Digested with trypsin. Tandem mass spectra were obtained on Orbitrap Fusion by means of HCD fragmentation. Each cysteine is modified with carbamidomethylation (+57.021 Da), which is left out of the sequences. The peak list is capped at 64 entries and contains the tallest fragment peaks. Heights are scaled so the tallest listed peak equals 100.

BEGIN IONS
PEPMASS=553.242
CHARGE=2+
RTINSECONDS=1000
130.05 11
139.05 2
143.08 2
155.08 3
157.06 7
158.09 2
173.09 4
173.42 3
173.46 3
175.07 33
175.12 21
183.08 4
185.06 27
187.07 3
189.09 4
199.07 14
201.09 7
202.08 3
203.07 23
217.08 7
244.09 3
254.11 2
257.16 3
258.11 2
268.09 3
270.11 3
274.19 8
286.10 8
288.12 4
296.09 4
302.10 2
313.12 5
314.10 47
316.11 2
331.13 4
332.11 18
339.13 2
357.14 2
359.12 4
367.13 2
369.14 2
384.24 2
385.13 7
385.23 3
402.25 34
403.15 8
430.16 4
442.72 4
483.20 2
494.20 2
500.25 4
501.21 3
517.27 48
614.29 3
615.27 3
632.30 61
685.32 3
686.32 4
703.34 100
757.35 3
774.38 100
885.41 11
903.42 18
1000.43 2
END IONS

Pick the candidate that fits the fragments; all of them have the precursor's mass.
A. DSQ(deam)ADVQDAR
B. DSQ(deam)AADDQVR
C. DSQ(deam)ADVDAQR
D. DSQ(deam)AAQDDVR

B = DSQ(deam)AADDQVR. Number of matched b and y ions: 7 for A, 11 for B, 7 for C and 9 for D.

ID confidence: firm
Identified fragments: 175.12 [y1], 274.19 [y2], 402.25 [y3], 517.27 [y4], 632.30 [y5], 703.34 [y6], 774.38 [y7], 903.42 [y8], 203.07 [b2], 332.11 [b3], 403.15 [b4], 158.09 [y1-NH3], 257.16 [y2-NH3], 384.24 [y3-H2O], 500.25 [y4-NH3], 614.29 [y5-H2O], 615.27 [y5-NH3], 685.32 [y6-H2O], 757.35 [y7-NH3], 885.41 [y8-H2O], 185.06 [b2-H2O], 314.10 [b3-H2O], 385.13 [b4-H2O], 175.07 [a2], 143.08 [internal-AA], 173.09 [internal-Q(deam)A-CO], 187.07 [internal-AD], 189.09 [internal-SQ(deam)-CO], 199.07 [internal-SQ(deam)-H2O], 201.09 [internal-Q(deam)A], 217.08 [internal-SQ(deam)], 244.09 [internal-DQ], 258.11 [internal-AAD], 270.11 [internal-SQ(deam)A-H2O], 288.12 [internal-SQ(deam)A], 302.10 [internal-ADD], 359.12 [internal-DDQ]